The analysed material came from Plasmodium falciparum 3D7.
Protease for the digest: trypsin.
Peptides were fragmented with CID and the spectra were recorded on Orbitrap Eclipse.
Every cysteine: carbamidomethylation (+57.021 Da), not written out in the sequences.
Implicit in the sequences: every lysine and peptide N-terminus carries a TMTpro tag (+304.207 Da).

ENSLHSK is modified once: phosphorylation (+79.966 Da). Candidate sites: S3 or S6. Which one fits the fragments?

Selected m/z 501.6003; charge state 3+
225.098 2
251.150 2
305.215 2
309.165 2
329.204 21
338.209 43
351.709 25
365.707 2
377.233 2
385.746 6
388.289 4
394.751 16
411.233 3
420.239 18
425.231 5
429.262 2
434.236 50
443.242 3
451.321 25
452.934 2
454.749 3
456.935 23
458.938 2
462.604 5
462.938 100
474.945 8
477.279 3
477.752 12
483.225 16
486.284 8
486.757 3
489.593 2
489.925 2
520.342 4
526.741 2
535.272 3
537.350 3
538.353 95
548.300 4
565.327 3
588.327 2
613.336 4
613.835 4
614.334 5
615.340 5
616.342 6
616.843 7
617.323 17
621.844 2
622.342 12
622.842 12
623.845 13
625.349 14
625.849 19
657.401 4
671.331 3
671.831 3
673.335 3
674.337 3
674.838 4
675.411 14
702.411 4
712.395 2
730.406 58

The fragment evidence, y3^2+ at 338.209, y4^2+ at 394.751 and y2 at 538.353, agrees with S3 but not with S6. Localized to S3: ENS(+79.97)LHSK.

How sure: secure, 99%
Interpreted peaks: 451.32 = y1 +K, 538.35 = y2 +S, 675.41 = y3 +H, 338.21 = y3^2+, 394.75 = y4^2+ +L, 535.27 = y6^2+ +NS(+79.97), 548.30 = b2 +EN, 483.23 = b5^2+ +S(+79.97)LH, 526.74 = b6^2+ +S, 520.34 = y2-H2O, 657.40 = y3-H2O, 329.20 = y3-H2O^2+, 385.75 = y4-H2O^2+, 429.26 = y5-H3PO4^2+, 486.28 = y6-H3PO4^2+, 617.32 = b3-H3PO4, 730.41 = b4-H3PO4, 434.24 = b5-H3PO4^2+, 477.75 = b6-H3PO4^2+, 225.10 = HS internal, 251.15 = LH internal, 305.22 = cleaved tag